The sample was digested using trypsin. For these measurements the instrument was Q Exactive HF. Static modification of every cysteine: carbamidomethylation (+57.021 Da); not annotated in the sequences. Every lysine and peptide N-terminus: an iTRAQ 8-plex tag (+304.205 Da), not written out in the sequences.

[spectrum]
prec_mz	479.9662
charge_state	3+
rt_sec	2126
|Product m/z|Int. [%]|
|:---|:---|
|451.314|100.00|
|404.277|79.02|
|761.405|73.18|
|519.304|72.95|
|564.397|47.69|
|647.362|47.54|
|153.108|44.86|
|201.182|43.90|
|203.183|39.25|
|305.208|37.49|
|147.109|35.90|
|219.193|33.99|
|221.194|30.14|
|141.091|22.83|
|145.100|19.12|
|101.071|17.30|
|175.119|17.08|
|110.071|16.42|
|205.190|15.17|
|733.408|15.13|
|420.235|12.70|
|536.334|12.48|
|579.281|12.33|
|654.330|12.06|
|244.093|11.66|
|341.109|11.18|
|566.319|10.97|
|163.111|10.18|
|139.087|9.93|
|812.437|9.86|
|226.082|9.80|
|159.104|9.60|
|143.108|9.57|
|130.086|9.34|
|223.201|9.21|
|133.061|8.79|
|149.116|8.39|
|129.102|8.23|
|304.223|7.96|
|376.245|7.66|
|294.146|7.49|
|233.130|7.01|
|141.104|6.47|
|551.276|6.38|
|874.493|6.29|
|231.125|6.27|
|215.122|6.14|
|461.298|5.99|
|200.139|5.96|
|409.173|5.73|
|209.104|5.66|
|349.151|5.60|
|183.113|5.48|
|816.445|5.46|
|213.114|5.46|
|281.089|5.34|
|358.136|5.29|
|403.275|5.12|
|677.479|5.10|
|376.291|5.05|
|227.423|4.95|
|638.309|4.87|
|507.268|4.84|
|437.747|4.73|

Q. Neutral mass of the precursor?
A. 1436.877 Da, where the mass equals 3 times (m/z − 1.00728).

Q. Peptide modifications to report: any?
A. No, nothing to report.

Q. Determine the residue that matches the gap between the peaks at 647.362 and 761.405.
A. With a residue mass of 114.043, asparagine (N) matches the gap of 114.043.

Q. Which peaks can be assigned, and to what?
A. 451.31 = y1, 564.40 = y2, 677.48 = y3, 404.28 = b1, 519.30 = b2, 647.36 = b3, 761.41 = b4, 874.49 = b5, 733.41 = a4, 101.07 = Imm-Q, 305.21 = tag ion

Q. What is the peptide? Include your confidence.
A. VDQNLLK (99%)

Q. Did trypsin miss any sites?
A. Missed cleavages: none.